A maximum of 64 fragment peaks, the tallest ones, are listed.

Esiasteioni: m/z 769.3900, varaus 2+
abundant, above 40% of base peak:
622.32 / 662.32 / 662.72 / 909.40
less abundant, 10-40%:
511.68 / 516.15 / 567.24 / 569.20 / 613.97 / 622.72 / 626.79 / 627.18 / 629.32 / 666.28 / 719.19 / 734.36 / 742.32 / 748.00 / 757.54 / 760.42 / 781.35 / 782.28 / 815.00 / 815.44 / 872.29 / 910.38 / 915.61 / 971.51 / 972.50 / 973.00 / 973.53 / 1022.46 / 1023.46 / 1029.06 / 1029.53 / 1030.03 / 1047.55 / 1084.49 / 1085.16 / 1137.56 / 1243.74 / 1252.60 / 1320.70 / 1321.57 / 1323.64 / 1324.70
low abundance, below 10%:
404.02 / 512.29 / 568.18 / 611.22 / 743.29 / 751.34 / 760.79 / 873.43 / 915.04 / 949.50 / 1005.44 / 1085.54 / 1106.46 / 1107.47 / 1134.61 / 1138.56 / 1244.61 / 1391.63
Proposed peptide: TIADDIKDVYGEAK (very strong, 99%)
Modified residues: none; Chemical formula: C67H108N16O25; Share of listed intensity explained: 47%; Bonds covered: 11 of 13; Measured neutral mass: 1536.765 Da
Peak identities: 404.02 y4, 516.15 b5, 567.24 y5, 611.22 b6-H2O, 626.79 y11^2, 629.32 b6, 662.32 y12^2, 666.28 y6, 757.54 b7, 760.42 precursor-H2O^2, 781.35 y7, 782.28 y7 M+1, 872.29 b8, 909.40 y8, 910.38 y8 M+1, 971.51 b9, 1005.44 y9-NH3, 1022.46 y9, 1023.46 y9 M+1, 1134.61 b10, 1137.56 y10, 1138.56 y10 M+1, 1252.60 y11, 1320.70 b12, 1323.64 y12, 1324.70 y12 M+1, 1391.63 b13

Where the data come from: This sample is of Rhizobium cf. leguminosarum origin. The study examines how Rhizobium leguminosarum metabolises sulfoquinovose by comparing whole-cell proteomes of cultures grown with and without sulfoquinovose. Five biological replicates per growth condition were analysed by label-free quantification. Conditions of this sample: material: whole cell lysate; treatment: sulfoquinovose. Digestion was done with trypsin. Mass spectrometer: LTQ Orbitrap Elite. Fragmentation method: CID. Expect fragment mass errors of up to 0.5 m/z.